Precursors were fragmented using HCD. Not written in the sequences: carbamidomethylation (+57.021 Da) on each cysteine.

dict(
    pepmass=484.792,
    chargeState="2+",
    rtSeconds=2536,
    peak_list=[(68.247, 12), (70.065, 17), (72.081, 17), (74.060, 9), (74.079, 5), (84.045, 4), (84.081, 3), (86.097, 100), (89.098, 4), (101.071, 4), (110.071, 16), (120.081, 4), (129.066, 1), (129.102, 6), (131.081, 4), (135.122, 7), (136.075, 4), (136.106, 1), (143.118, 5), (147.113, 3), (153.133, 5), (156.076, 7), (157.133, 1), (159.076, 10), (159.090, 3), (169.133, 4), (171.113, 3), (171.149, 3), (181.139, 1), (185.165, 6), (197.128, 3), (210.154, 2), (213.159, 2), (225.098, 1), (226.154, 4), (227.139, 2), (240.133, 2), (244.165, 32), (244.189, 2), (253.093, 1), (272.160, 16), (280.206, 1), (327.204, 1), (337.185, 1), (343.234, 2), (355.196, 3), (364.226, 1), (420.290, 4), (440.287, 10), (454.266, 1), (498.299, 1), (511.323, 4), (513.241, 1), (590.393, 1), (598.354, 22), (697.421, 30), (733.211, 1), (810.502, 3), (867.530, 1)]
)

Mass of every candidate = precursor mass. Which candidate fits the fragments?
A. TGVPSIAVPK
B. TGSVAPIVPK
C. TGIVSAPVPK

TGIVSAPVPK, candidate C. b and y ions matched to peaks: 7 for A, 6 for B and 11 for C.

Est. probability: 99%
Ion assignments:
70.07 → imm(P)
72.08 → imm(V)
74.06 → a1
84.08 → imm(K-17)
86.10 → imm(L/I)
129.10 → y1-18
131.08 → a2
143.12 → int GI-28
147.11 → y1
159.08 → b2
169.13 → int PV-28
171.11 → int GI
185.17 → int IV-28
197.13 → int PV
213.16 → int IV
226.15 → y2-18
227.14 → y2-17
244.17 → y2
272.16 → b3
343.23 → y3
355.20 → int VSAP
440.29 → y4
511.32 → y5
598.35 → y6
697.42 → y7
810.50 → y8
867.53 → y9